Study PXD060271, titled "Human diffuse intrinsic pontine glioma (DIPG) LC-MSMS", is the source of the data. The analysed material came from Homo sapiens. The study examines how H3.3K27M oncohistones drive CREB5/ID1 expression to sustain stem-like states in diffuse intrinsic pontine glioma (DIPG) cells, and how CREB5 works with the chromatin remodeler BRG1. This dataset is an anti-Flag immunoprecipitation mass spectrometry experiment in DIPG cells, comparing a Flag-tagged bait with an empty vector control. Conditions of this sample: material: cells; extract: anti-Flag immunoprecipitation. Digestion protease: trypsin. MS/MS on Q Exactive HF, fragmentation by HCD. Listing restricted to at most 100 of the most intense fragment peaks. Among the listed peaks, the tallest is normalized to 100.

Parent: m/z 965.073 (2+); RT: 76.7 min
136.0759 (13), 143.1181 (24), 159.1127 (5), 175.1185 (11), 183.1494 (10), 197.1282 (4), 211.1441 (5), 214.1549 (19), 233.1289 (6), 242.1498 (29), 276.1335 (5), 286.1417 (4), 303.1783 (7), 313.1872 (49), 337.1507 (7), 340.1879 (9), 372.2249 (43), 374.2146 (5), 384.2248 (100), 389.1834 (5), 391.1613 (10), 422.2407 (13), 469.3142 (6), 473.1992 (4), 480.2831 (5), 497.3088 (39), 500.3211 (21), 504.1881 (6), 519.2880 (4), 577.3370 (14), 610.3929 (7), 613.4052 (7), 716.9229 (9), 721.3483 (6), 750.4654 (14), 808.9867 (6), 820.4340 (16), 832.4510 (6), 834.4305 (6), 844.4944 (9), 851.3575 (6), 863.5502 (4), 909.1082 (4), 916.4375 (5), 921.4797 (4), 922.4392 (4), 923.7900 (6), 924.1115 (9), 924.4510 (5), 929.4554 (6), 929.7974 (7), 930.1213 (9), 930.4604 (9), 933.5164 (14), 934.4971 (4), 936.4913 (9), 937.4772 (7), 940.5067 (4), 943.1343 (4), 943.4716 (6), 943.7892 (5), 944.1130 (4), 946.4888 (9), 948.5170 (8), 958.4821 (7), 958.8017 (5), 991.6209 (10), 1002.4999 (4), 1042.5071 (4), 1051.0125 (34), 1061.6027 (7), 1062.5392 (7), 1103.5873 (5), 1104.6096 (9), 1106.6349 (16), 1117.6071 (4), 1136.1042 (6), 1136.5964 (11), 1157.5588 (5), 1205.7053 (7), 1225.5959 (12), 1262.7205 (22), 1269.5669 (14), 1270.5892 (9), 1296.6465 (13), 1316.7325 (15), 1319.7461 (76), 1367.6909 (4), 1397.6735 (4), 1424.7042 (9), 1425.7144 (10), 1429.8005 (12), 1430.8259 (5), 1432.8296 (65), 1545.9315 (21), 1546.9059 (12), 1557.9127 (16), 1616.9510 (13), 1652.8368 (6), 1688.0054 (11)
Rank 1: (+57.02)-LAAAILGGVDQIHIKPGAK, moderate, 65%
Observed mass: 1928.131 Da
Annotated peaks: 143.1181 [a1], 214.1549 [a2], 242.1498 [b2], 313.1872 [b3], 372.2249 [y4], 384.2248 [b4], 469.3142 [a5], 497.3088 [b5], 500.3211 [y5], 610.3929 [b6], 613.4052 [y6], 716.9229 [y14^2], 750.4654 [y7], 808.9867 [y16^2], 844.4944 [y17^2], 863.5502 [y8], 1106.6349 [y10], 1205.7053 [y11], 1262.7205 [y12], 1316.7325 [b13], 1319.7461 [y13], 1432.8296 [y14], 1545.9315 [y15], 1557.9127 [b15], 1616.9510 [y16], 1688.0054 [y17]